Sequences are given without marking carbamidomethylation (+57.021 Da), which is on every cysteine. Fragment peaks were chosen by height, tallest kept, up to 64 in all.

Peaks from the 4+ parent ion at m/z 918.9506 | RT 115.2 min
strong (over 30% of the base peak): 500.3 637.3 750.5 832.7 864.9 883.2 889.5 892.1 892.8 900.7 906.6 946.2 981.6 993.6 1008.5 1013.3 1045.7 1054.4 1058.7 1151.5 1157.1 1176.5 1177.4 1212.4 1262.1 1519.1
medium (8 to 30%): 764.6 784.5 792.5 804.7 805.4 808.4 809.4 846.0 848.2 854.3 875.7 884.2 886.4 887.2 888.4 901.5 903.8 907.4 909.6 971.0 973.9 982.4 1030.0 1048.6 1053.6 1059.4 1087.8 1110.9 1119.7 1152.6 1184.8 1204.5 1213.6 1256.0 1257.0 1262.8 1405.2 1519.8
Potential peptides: {"LSALEHLDNQQLHDYLAQFDAVSAENIHPNNR": "99%"}
Modifications: none
Molecular formula: C159H242N48O53
Calculated monoisotopic mass: 3671.7717 Da
Precursor mass error: +0.4 ppm
Bonds covered: 15 of 31
Protein match: tRNA dimethylallyltransferase (miaA, A6QGK1)
Protein positions: 134-165
Organism: Staphylococcus aureus
Order taken from the database: L1-H6, D8-H13, F19-D20, S23-E25, P29-R32
Matched peaks: y(4)+ (500.3); y(5)+ (637.3); y(6)+ (750.5); y(10)+ (1151.5); y(14)++ (792.5); y(16)++ (892.1); y(18)++ (1030.0); y(19)++ (1087.8); y(26)+++ (1008.5); b(7)+ (764.6); b(15)++ (889.5); b(16)++ (946.2); b(17)++ (981.6); b(18)++ (1045.7); b(20)++ (1176.5); b(21)++ (1212.4); b(22)++ (1262.1); b(25)++ (1405.2); b(27)++ (1519.1); b(28)+++ (1058.7); y(8)+ or b(9)+ (993.6); y(10)+ iso1 (1152.6)

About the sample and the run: The sample was prepared from Staphylococcus aureus subsp. aureus str. Newman. Experimental condition: strain: Newman; material: cells; medium: chemically defined medium without methionine; treatment: methionine addition after methionine deprivation; dose: 10 mM methionine; time: 60 min after methionine addition; method: Orbitrap Elite, label-free. Digestion of the proteins employed trypsin. Fragmentation = CID. MS2 resolution: low (0.5 m/z tolerance).